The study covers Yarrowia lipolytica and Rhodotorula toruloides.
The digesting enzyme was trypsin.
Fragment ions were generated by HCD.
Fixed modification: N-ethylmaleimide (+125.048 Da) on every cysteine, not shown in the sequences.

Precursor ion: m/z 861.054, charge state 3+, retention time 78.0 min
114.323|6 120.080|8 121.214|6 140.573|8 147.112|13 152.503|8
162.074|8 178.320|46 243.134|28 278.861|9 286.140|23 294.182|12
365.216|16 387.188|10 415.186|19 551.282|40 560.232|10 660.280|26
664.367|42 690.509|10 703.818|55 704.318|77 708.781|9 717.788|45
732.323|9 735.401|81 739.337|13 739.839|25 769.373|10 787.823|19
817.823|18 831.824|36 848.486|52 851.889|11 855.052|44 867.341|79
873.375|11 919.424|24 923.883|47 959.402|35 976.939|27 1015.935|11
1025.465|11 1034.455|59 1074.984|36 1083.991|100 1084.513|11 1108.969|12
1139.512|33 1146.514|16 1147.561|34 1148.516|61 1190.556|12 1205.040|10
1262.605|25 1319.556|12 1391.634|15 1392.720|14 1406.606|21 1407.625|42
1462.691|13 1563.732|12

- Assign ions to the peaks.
  120.08 is immonium F, 147.11 is y1, 243.13 is int(LE), 286.14 is b3, 294.18 is y2, 365.22 is y3, 387.19 is a4, 415.19 is b4, 551.28 is y5, 560.23 is b10++, 660.28 is b12++, 664.37 is y6, 708.78 is b13-H2O++, 717.79 is b13++, 735.40 is y7, 831.82 is b14++, 848.49 is y8, 855.05 is precursor-H2O+++, 867.34 is b15++, 919.42 is y16++, 923.88 is b16++, 959.40 is b17++, 976.94 is y17++, 1015.94 is b18++, 1025.47 is y18-H2O++, 1034.46 is y18++, 1074.98 is y19-H2O++, 1083.99 is y19++, 1108.97 is b20++, 1139.51 is y20-H2O++, 1147.56 is y10, 1148.52 is y20++, 1205.04 is y21++, 1262.61 is y11, 1319.56 is b12, 1391.63 is y12, 1462.69 is y13, 1563.73 is y14

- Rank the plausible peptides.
  GDLEVDDHHTAEDCALALGEAFK
How sure: near certain

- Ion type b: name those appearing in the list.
  b3, b4, b10, b12, b13, b14, b15, b16, b17, b18 and b20.

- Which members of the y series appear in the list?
  y1, y2, y3, y5, y6, y7, y8, y10, y11, y12, y13, y14, y16, y17, y18, y19, y20 and y21.

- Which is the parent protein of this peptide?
  Imidazoleglycerol-phosphate dehydratase (Rt10032_c06g2812, A0A511KFV0, Rhodotorula toruloides), residues 105 to 127 (other genes whose proteins hold it: 2).